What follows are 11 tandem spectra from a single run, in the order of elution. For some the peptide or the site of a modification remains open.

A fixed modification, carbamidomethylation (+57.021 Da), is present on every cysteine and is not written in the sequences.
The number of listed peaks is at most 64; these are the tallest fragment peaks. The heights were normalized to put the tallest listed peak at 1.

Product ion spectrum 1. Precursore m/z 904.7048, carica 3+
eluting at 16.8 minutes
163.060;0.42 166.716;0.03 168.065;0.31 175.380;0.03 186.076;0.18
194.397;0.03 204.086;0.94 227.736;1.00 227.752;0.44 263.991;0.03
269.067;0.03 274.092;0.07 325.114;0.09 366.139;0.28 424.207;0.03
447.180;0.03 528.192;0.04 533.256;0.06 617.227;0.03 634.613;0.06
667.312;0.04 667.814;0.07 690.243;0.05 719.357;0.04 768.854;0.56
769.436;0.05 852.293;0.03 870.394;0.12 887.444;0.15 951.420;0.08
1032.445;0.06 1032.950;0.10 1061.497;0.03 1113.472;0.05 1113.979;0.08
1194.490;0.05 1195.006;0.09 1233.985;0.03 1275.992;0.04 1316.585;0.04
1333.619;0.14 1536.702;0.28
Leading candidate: TGN[Glycan:HexNAc2Hex6]SSPASVEQEK
Estimated confidence: very likely, 90%
Backbone bonds with an ion: 4 of 12 | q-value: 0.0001
Fragment assignments:
HexNAc-2H2O 168.065
HexNAc-H2O 186.076
HexNAc 204.086
HexHexNAc 366.139
b5 447.180
Hex2HexNAc 528.192
y4 533.256
Y3+++ 634.613
Y0++ 667.312
Y0++ M+1 667.814
y6 719.357
Y1++ 768.854
Y2++ 870.394
y8 887.444
Y3++ 951.420
Y4++ 1032.445
Y4++ M+1 1032.950
y10 1061.497
Y5++ 1113.472
Y5++ M+1 1113.979
Y0 1333.619
Y1 1536.702

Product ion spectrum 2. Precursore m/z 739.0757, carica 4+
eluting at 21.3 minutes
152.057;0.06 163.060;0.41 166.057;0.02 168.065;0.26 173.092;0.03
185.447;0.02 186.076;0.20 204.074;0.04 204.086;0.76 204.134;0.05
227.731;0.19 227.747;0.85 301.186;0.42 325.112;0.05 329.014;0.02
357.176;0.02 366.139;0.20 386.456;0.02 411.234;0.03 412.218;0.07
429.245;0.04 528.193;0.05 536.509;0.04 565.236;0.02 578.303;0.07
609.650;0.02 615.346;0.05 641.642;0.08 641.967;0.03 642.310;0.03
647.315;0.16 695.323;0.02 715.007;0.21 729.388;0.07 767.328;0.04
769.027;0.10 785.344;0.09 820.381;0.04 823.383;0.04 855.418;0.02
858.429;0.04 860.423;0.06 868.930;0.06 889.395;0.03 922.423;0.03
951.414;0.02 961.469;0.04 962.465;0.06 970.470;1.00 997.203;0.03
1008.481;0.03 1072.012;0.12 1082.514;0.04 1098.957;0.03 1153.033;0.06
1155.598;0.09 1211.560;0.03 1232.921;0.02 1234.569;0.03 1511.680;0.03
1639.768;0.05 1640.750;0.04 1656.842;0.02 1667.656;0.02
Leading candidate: TAN[Glycan:HexNAc2Hex5]HSAPSLENSVQPGK
Estimated confidence: very likely, 90%
Backbone bonds with an ion: 8 of 16 | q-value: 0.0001
Fragment assignments:
HexNAc-2H2O 168.065
b2 173.092
HexNAc-H2O 186.076
HexNAc 204.086
y2 204.134
y3 301.186
internal LEN 357.176
HexHexNAc 366.139
y4-H2O 411.234
y4-NH3 412.218
y4 429.245
Hex2HexNAc 528.193
Y2++++ 536.509
b6-NH3 565.236
y11++ 578.303
y6 615.346
Y1+++ 647.315
Y2+++ 715.007
y7 729.388
Y3+++ 769.027
y8 858.429
Y0++ 868.930
Y1++ 970.470
b10 1008.481
Y2++ 1072.012
Y3++ 1153.033
y11 1155.598

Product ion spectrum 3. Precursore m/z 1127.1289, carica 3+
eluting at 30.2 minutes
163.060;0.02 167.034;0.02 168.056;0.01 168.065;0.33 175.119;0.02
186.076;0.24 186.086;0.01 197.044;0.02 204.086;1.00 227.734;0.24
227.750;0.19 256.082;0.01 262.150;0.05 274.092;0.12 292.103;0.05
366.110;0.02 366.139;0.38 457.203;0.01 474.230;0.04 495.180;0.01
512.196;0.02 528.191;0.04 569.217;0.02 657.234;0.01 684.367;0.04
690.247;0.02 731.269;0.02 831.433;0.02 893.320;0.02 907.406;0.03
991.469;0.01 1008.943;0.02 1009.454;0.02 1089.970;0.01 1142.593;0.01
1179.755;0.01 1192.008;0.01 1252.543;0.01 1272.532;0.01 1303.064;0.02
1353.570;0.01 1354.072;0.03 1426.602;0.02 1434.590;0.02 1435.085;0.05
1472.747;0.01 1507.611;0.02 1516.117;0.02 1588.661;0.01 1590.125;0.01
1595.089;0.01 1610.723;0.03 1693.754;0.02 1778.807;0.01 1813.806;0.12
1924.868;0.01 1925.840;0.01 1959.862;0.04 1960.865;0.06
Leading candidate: FENQTCFPLPDSR, glycosylated (about 1769 Da of glycan, composition uncertain)
Estimated confidence: very likely, 90%
Fragment assignments:
HexNAc-2H2O 168.065
y1 175.119
HexNAc-H2O 186.076
HexNAc 204.086
y2 262.150
HexHexNAc 366.139
y4-NH3 457.203
y4 474.230
HexHexNAcFuc 512.196
Hex2HexNAc 528.191
y6 684.367
y7 831.433
Y1++ 907.406
y8 991.469
Y2++ 1008.943
Y3++ 1089.970
Y0 1610.723
Y1 1813.806
Y1+Fuc 1959.862
Y1+Fuc M+1 1960.865

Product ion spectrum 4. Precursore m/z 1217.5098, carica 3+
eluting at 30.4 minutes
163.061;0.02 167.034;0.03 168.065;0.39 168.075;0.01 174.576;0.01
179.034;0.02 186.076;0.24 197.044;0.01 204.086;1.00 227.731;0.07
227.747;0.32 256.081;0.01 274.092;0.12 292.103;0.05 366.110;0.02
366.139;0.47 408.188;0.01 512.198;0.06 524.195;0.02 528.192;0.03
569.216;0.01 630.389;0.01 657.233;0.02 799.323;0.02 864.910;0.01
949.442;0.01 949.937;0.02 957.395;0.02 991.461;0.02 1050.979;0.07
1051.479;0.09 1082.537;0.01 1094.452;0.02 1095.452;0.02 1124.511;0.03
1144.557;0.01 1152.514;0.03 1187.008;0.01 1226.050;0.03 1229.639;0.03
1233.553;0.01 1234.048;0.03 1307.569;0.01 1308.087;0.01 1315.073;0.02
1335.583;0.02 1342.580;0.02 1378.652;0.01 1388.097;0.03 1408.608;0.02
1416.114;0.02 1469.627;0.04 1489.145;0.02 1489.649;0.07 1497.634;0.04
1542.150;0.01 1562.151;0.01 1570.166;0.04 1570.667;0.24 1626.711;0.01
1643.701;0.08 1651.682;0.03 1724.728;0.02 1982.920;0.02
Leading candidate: GNGTLITFHSAFQCCGK carrying about 1753 Da of N-glycan of unsettled composition
Estimated confidence: very likely, 90%
Fragment assignments:
HexNAc-2H2O 168.065
HexNAc-H2O 186.076
HexNAc 204.086
HexHexNAc 366.139
HexHexNAcFuc 512.198
y4 524.195
Hex2HexNAc 528.192
y6 799.323
Y0++ 949.442
Y0++ M+1 949.937
y8 957.395
Y1++ 1050.979
Y1++ M+1 1051.479
b11-NH3 1082.537
y9 1094.452
Y2++ 1152.514
Y3++ 1233.553
Y3++ M+1 1234.048
y11 1342.580

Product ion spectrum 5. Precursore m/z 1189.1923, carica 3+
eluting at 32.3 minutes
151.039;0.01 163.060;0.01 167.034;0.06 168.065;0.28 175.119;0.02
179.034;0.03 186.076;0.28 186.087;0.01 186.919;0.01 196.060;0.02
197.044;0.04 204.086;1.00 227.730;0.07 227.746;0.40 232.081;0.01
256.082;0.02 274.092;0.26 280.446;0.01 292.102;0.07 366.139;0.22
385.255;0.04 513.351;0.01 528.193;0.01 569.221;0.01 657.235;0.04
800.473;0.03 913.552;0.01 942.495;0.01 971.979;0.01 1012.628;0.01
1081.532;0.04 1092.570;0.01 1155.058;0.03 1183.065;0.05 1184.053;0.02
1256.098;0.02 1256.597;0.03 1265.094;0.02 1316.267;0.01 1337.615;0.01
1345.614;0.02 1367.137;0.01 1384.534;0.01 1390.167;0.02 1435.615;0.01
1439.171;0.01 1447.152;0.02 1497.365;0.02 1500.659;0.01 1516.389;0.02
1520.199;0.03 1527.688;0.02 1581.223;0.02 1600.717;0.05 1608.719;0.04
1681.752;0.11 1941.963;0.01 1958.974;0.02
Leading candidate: GEGNETNNMVITWKPLR, glycosylated (about 1607 Da of glycan, composition uncertain)
Estimated confidence: very likely, 90%
Fragment assignments:
HexNAc-2H2O 168.065
y1 175.119
HexNAc-H2O 186.076
HexNAc 204.086
HexHexNAc 366.139
y3 385.255
y4 513.351
Hex2HexNAc 528.193
y6 800.473
y7 913.552
y8 1012.628
Y1++ 1081.532
Y2++ 1183.065
Y2+Fuc++ 1256.098
Y2+Fuc++ M+1 1256.597
Y0 1958.974

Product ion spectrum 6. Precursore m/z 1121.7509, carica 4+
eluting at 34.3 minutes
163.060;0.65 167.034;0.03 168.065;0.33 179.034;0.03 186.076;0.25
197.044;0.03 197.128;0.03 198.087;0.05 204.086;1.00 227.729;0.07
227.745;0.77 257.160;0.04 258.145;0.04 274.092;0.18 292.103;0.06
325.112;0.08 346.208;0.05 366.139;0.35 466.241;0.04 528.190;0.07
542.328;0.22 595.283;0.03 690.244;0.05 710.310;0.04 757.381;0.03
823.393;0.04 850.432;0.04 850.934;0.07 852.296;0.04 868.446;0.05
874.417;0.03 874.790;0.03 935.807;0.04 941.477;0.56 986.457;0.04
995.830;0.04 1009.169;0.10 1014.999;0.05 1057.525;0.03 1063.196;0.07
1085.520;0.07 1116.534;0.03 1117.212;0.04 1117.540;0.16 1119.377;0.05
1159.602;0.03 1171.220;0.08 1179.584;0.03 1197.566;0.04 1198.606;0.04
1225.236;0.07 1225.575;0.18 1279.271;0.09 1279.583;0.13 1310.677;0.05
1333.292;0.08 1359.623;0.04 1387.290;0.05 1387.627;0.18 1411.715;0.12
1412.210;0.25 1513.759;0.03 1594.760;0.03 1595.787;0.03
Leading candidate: GSALHEDIYVLHDNGTLEIPVAQK plus an N-glycan near 1865 Da; its composition is open
Estimated confidence: very likely, 90%
Fragment assignments:
HexNAc-2H2O 168.065
HexNAc-H2O 186.076
internal PV 197.128
b3-H2O 198.087
HexNAc 204.086
y2-H2O 257.160
y2-NH3 258.145
y3 346.208
HexHexNAc 366.139
b5 466.241
Hex2HexNAc 528.190
y5 542.328
b6 595.283
b7 710.310
b8 823.393
Y1+++ 941.477
b9 986.457
Y2+++ 1009.169
a10 1057.525
Y3+++ 1063.196
b10 1085.520
Y4+++ 1117.212
Y4+++ M+1 1117.540
Y5+++ 1171.220
b11 1198.606
Y1++ 1411.715
Y1++ M+1 1412.210

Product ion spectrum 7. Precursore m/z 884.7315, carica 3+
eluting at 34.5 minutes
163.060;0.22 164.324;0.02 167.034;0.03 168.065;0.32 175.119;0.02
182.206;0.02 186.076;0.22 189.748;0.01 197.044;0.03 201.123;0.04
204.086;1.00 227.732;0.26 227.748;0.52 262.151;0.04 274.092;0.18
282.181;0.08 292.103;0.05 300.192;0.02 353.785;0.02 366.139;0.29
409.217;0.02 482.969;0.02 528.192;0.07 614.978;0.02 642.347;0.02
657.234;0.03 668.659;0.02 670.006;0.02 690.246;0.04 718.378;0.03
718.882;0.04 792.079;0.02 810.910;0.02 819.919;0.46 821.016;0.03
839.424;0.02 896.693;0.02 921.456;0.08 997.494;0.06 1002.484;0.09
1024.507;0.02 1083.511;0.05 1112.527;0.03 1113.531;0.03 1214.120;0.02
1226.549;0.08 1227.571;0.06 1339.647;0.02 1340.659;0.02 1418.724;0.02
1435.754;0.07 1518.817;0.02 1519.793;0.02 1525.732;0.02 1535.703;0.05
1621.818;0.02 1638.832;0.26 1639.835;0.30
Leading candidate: ISVLNDGTLNFSR, glycosylated (about 1216 Da of glycan, composition uncertain)
Estimated confidence: very likely, 90%
Fragment assignments:
HexNAc-2H2O 168.065
y1 175.119
HexNAc-H2O 186.076
b2 201.123
HexNAc 204.086
y2 262.151
b3-H2O 282.181
b3 300.192
HexHexNAc 366.139
y3 409.217
Hex2HexNAc 528.192
b6 642.347
Y3+++ 668.659
Y0++ 718.378
Y0++ M+1 718.882
Y1++ 819.919
Y2++ 921.456
Y3++ 1002.484
Y4++ 1083.511
Y0 1435.754
Y1 1638.832
Y1 M+1 1639.835

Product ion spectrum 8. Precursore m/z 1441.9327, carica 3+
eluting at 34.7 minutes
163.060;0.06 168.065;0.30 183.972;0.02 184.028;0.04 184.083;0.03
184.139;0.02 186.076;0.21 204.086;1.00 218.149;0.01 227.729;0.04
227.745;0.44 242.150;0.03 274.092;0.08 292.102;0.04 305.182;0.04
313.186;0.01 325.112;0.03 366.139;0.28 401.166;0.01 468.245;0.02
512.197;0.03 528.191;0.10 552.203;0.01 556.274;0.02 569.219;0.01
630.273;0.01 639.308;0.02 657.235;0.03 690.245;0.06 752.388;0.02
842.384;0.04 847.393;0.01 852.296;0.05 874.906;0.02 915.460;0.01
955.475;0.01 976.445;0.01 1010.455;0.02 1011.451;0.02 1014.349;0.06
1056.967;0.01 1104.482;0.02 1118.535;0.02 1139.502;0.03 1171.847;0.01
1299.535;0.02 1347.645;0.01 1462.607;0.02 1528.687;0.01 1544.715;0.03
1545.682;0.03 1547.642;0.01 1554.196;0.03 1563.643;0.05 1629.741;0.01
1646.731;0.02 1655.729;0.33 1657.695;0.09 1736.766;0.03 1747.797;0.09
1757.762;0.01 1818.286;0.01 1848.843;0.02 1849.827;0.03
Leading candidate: LQAQDSGFYECYTPSTDTQYLGNYSAK with an N-glycan of about 1216 Da, composition not settled
Estimated confidence: very likely, 90%
Fragment assignments:
HexNAc-2H2O 168.065
HexNAc-H2O 186.076
HexNAc 204.086
y2 218.149
b2 242.150
y3 305.182
b3 313.186
HexHexNAc 366.139
internal PSTD 401.166
y4 468.245
Hex2HexNAc 528.191
b5 556.274
internal PSTDTQ 630.273
y6 639.308
y7 752.388
b8 847.393
y8 915.460
b9 1010.455
b9 M+1 1011.451
b10 1139.502
Y2+++ 1171.847
b11 1299.535
b12 1462.607
y14 1544.715
Y0++ 1554.196
b13 1563.643
Y1++ 1655.729

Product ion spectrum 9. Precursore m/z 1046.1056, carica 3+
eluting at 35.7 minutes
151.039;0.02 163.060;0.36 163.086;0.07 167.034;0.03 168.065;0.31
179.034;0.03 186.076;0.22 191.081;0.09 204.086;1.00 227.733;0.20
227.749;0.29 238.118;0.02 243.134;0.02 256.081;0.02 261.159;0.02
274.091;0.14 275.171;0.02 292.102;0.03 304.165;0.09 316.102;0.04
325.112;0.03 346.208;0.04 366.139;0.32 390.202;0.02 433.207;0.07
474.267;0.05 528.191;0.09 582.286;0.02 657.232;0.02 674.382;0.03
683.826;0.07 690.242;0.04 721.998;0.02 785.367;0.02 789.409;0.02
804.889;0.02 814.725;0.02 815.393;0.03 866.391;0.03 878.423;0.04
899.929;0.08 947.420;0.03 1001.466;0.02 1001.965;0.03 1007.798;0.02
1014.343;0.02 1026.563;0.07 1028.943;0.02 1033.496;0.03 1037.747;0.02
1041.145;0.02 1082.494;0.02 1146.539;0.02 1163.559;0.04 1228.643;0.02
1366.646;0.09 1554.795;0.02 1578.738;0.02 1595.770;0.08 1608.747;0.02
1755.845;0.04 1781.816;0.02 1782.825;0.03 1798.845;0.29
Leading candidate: unknown

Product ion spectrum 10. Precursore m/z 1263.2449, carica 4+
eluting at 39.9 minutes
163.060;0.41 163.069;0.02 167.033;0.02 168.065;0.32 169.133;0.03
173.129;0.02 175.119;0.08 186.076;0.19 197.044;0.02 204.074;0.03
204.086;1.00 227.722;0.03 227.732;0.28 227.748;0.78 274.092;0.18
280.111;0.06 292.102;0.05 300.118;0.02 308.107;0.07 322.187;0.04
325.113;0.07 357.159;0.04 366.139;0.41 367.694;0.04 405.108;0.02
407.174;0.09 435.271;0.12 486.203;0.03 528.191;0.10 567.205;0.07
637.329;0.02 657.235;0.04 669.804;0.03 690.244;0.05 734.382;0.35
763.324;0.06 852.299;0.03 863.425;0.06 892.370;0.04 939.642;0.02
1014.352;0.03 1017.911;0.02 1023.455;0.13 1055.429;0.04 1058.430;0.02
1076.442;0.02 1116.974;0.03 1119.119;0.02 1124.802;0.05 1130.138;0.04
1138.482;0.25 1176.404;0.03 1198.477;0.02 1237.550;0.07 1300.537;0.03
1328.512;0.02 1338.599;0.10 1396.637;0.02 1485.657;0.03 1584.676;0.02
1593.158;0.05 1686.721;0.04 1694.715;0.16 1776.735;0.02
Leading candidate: CFVCPVEYNNDTNSFTVDCEPSDLFR carrying about 1865 Da of N-glycan of unsettled composition
Estimated confidence: very likely, 90%
Fragment assignments:
HexNAc-2H2O 168.065
y1 175.119
HexNAc-H2O 186.076
HexNAc 204.086
a2 280.111
internal PSD 300.118
b2 308.107
y2 322.187
internal VCP 357.159
HexHexNAc 366.139
y6++ 367.694
internal DCE 405.108
b3 407.174
y3 435.271
internal CPVE 486.203
Hex2HexNAc 528.191
b4 567.205
y5 637.329
y11++ 669.804
y6 734.382
b6 763.324
y7 863.425
b7 892.370
y8 1023.455
b8 1055.429
Y1+++ 1130.138
y9 1138.482
y10 1237.550
y11 1338.599
y12 1485.657
Y0++ 1593.158
Y1++ 1694.715

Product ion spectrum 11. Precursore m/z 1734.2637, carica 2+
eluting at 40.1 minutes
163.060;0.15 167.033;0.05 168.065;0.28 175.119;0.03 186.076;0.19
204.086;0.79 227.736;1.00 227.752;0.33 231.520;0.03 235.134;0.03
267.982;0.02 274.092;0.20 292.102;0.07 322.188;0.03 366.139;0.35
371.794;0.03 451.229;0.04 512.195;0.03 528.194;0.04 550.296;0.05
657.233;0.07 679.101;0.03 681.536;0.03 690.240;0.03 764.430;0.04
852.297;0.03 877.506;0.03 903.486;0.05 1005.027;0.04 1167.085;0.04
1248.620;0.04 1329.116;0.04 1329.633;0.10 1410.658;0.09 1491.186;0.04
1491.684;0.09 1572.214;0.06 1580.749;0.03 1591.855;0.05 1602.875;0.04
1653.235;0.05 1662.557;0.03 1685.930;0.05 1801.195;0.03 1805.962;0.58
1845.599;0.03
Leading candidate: VDGQLVNLTLVEFR plus an N-glycan near 1865 Da; its composition is open
Estimated confidence: very likely, 90%
Fragment assignments:
HexNAc-2H2O 168.065
y1 175.119
HexNAc-H2O 186.076
HexNAc 204.086
y2 322.188
HexHexNAc 366.139
y3 451.229
Hex2HexNAc 528.194
y4 550.296
y6 764.430
y7 877.506
Y1++ 903.486
Y2++ 1005.027
Y4++ 1167.085
Y0 1602.875
Y1 1805.962

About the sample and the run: Peptides were generated by digestion with trypsin. These are HCD spectra.